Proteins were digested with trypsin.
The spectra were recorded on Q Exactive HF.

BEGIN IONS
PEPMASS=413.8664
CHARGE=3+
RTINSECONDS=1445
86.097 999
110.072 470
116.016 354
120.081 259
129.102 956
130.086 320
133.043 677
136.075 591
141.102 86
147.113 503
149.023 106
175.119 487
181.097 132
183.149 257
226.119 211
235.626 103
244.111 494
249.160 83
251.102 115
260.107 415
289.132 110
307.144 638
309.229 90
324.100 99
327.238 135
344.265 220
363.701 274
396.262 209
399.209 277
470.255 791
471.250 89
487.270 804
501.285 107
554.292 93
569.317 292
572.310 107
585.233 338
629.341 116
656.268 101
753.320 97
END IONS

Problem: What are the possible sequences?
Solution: KVVC[Carbamidomethyl]PADYC[Carbamidomethyl]K [99%]

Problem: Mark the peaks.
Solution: 147.113 [y1 +K] | 307.144 [y2 +C[Carbamidomethyl]] | 585.233 [y4 +DY] | 656.268 [y5 +A] | 753.320 [y6 +P] | 327.238 [b3 +KVV] | 487.270 [b4 +C[Carbamidomethyl]] | 129.102 [y1-H2O] | 130.086 [y1-NH3] | 289.132 [y2-H2O] | 309.229 [b3-H2O] | 235.626 [b4-NH3²⁺] | 133.043 [C(cam) immonium] | 136.075 [Y immonium]

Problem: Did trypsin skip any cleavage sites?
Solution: After K1; 1 in total.

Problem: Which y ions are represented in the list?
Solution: y1, y2, y4, y5 and y6.

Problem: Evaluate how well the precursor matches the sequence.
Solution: Calculation gives m/z 413.8669, hence an error of -1.1 ppm.